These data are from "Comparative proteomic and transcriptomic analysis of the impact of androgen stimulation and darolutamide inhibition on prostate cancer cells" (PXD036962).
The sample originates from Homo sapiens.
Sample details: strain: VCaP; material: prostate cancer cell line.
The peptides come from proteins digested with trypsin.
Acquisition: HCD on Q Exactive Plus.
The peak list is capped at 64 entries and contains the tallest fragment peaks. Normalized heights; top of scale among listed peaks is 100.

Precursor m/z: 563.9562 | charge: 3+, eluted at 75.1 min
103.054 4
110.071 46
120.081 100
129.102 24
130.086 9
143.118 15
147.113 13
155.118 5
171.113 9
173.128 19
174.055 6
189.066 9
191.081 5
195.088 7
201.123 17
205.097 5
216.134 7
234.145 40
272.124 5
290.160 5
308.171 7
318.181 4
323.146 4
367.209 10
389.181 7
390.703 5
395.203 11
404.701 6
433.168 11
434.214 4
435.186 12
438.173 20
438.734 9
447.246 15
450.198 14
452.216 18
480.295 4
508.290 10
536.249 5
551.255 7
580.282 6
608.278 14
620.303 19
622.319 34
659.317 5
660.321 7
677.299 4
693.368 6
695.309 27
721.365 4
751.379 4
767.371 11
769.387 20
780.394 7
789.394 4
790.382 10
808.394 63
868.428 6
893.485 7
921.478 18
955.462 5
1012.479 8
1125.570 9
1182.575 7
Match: LSGLHGQDLFGIW[Dioxidation]SK
Confidence in the match: 0.90
Competing matches: none found
Intensity explained: 73%
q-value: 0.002
Protein match: Prostatic acid phosphatase (ACP3, P15309)
Organism: Homo sapiens
Assigned peaks: 110.071 imm H, 120.081 imm F, 129.102 y1-H2O, 130.086 y1-NH3, 143.118 internal-GL-CO, 147.113 y1, 171.113 internal-GL, 173.128 a2, 195.088 internal-HG, 201.123 b2, 205.097 internal-FG, 216.134 y2-H2O, 234.145 y2, 308.171 internal-GLH, 318.181 internal-LFG, 323.146 internal-HGQ, 389.181 internal-GIW[Dioxidation], 395.203 internal-SGLH, 404.701 b8²⁺, 435.186 y3-NH3, 438.173 internal-HGQD, 452.216 y3, 480.295 a5, 508.290 b5, 536.249 internal-FGIW[Dioxidation], 622.319 y5, 660.321 y11²⁺, 693.368 b7, 751.379 y6-H2O, 769.387 y6, 780.394 a8, 790.382 b8-H2O, 808.394 b8, 893.485 a9, 921.478 b9, 1125.570 b11, 1182.575 y10